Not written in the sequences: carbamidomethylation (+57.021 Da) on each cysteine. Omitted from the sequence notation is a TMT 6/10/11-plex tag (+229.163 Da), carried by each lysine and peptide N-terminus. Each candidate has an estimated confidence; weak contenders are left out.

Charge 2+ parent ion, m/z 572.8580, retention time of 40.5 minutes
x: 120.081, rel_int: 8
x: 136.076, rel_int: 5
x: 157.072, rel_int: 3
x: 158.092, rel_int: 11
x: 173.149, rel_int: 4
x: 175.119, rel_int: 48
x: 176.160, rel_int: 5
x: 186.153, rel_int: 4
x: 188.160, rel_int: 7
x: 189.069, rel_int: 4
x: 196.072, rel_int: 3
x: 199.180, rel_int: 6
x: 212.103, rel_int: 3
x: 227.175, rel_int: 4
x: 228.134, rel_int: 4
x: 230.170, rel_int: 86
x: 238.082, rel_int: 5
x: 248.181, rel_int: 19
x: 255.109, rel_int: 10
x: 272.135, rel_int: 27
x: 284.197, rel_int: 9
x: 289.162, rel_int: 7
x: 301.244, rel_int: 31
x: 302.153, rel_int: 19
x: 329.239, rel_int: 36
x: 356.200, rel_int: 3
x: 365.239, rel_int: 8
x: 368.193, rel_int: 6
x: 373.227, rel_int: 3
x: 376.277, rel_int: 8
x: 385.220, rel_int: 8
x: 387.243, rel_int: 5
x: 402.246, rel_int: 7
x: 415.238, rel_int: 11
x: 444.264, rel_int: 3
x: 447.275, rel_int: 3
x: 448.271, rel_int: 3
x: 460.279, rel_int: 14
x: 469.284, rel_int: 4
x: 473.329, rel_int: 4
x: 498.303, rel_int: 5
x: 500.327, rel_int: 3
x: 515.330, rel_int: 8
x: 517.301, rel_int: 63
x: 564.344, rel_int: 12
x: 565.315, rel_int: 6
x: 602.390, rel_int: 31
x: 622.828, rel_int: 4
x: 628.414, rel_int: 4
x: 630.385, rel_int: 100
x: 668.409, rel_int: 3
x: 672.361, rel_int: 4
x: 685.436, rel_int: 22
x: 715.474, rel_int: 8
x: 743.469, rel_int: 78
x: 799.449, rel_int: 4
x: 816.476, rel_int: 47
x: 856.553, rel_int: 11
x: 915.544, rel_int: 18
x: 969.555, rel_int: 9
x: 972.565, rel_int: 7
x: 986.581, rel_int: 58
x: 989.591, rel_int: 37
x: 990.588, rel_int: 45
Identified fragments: 175.119 is y1 +R, 289.162 is y2 +N, 402.246 is y3 +I, 515.330 is y4 +L, 628.414 is y5 +I, 685.436 is y6 +G, 816.476 is y7 +M, 329.239 is b1 +V, 460.279 is b2 +M, 517.301 is b3 +G, 630.385 is b4 +I, 743.469 is b5 +L, 856.553 is b6 +I, 158.092 is y1-NH3, 272.135 is y2-NH3, 385.220 is y3-NH3, 498.303 is y4-NH3, 668.409 is y6-NH3, 799.449 is y7-NH3, 301.244 is a1, 602.390 is a4, 715.474 is a5, 564.344 is parent-NH3 2+, 189.069 is internal-MG, 199.180 is internal-IL-CO, 227.175 is internal-IL, 228.134 is internal-IN, 284.197 is internal-GIL, 302.153 is internal-MGI, 415.238 is internal-MGIL, 230.170 is cleaved tag
Call: VMGILINR
Assignment confidence: confident
PTMs: only the fixed ones
Chemical formula: C48[13C]4H94N13[15N]O12S
Mass error: +1.2 ppm
Species: Rattus norvegicus
Observed mass: 1143.701 Da
Order not fixed by the main ion series: none

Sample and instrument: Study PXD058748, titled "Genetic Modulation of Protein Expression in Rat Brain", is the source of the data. Sample origin: Rattus norvegicus. Recorded for this sample: material: whole brain. For digestion, trypsin was used. Setup: Orbitrap Fusion, HCD.